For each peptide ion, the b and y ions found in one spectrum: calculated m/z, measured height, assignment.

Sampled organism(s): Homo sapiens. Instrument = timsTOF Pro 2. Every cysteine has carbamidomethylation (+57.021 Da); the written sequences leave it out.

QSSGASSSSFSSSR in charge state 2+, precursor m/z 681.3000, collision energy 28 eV
(431.188,39) b5, (436.215,84) y4, (518.221,73) b6,
(583.283,55) y5, (670.315,52) y6, (757.348,45) y7,
(844.380,75) y8, (931.412,67) y9, (1002.449,56) y10,
(1059.470,55) y11, (1146.502,100) y12, (1233.534,55) y13

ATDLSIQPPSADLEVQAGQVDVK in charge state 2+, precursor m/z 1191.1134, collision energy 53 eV
(288.119,48) b3, (401.203,61) b4, (488.235,73) b5,
(588.335,85) y5, (601.319,50) b6, (645.357,67) y6,
(716.394,50) y7, (729.378,72) b7, (1196.579,100) b12

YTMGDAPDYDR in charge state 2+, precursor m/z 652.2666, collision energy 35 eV
(265.118,32) b2, (290.146,17) y2, (453.180,6) b4,
(453.209,19) y3, (568.207,10) b5, (568.236,13) y4,
(639.244,11) b6, (665.289,93) y5, (736.326,68) y6,
(851.324,14) b8, (851.353,21) y7, (908.374,100) y8,
(1039.415,34) y9, (1140.463,21) y10

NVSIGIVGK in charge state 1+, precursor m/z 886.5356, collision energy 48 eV
(414.235,60) b4, (416.287,100) y4, (471.256,66) b5,
(473.308,100) y5, (584.340,62) b6, (586.392,85) y6,
(673.424,34) y7, (683.409,64) b7, (740.430,55) b8

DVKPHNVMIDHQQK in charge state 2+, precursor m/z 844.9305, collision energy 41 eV
(440.250,94) b4, (540.289,69) y4, (655.316,78) y5,
(768.400,82) y6, (790.421,21) b7, (899.440,100) y7,
(921.461,39) b8, (998.509,34) y8, (1034.545,42) b9,
(1112.552,60) y9, (1249.611,54) y10, (1286.631,99) b11,
(1346.663,35) y11

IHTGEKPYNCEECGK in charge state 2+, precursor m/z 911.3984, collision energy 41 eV
(251.150,69) b2, (364.165,80) y3, (493.208,96) y4,
(538.262,71) b5, (666.357,45) b6, (896.324,38) y7,
(926.473,42) b8, (1156.440,28) y9, (1284.535,75) y10,
(1329.589,48) b11, (1571.646,100) y13

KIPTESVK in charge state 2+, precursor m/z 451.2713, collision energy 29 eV
(333.213,52) y3, (462.256,76) y4, (563.304,42) y5,
(656.361,21) b6, (660.356,100) y6, (755.430,39) b7,
(773.440,25) y7

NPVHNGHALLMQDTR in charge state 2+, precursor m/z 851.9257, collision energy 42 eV
(448.230,39) b4, (519.252,49) y4, (619.295,100) b6,
(650.293,43) y5, (756.354,32) b7, (763.377,33) y6,
(827.391,24) b8, (876.461,49) y7, (940.475,49) b9,
(947.498,80) y8, (1141.578,38) y10, (1255.621,32) y11,
(1392.680,21) y12, (1427.685,26) b13

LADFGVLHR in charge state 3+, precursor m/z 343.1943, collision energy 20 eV
(291.180,47) y5++, (312.178,51) y2, (364.714,68) y6++,
(422.227,38) y7++, (425.262,93) y3, (447.224,27) b4,
(457.746,70) y8++, (524.330,42) y4, (581.352,100) y5,
(728.420,65) y6, (843.447,15) y7

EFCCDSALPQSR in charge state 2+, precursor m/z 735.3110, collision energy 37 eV
(262.151,42) y2, (390.210,47) y3, (487.262,100) y4,
(600.346,59) y5, (671.383,29) y6, (758.416,35) y7,
(873.442,46) y8, (1033.473,30) y9, (1193.504,48) y10

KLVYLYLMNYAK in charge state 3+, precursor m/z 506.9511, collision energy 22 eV
(341.255,27) b3, (370.194,35) y6++, (381.213,24) y3,
(390.736,45) b6++, (451.726,35) y7++, (495.256,80) y4,
(504.318,53) b4, (512.799,22) b8++, (589.799,24) y9++,
(617.402,83) b5, (626.297,77) y5, (686.870,30) b11++,
(739.381,100) y6, (780.465,93) b6, (893.549,30) b7,
(902.444,46) y7

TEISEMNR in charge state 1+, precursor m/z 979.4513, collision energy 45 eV
(344.182,77) b3, (420.202,77) y3, (549.245,100) y4,
(691.297,14) b6, (749.361,26) y6

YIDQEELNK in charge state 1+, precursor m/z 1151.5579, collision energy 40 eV
(503.282,62) y4, (520.240,60) b4, (632.325,76) y5,
(649.283,99) b5, (760.384,64) y6, (778.325,100) b6,
(875.411,12) y7, (891.409,30) b7, (988.495,43) y8,
(1005.452,44) b8